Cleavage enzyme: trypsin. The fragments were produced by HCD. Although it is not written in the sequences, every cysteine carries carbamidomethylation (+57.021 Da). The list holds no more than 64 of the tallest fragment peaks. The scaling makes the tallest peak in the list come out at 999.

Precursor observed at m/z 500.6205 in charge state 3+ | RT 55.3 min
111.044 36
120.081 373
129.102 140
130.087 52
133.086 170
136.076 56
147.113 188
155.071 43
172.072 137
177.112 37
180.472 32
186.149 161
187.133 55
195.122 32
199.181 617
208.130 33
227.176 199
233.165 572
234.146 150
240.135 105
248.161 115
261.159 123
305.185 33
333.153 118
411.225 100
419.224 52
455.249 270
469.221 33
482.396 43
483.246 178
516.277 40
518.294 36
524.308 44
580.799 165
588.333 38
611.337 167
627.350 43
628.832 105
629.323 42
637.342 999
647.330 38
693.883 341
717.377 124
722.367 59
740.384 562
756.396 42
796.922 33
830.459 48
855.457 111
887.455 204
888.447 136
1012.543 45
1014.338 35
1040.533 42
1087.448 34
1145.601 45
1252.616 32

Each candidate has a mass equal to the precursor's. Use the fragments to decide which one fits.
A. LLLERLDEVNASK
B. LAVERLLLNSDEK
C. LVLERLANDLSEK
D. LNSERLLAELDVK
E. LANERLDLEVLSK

LLLERLDEVNASK, labeled A.

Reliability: firm, 99%
Peak annotations:
- 637.342: y11(2+)
- 199.181: a2
- 693.883: y12(2+)
- 227.176: b2
- 147.113: y1
- 580.799: y10(2+)
- 234.146: y2
- 129.102: y1-H2O
- 628.832: y11-NH3(2+)
- 419.224: y4
- 130.087: y1-NH3
- 629.323: y6-H2O
- 516.277: y9(2+)
- 647.330: y6
- 518.294: y5
- 305.185: y3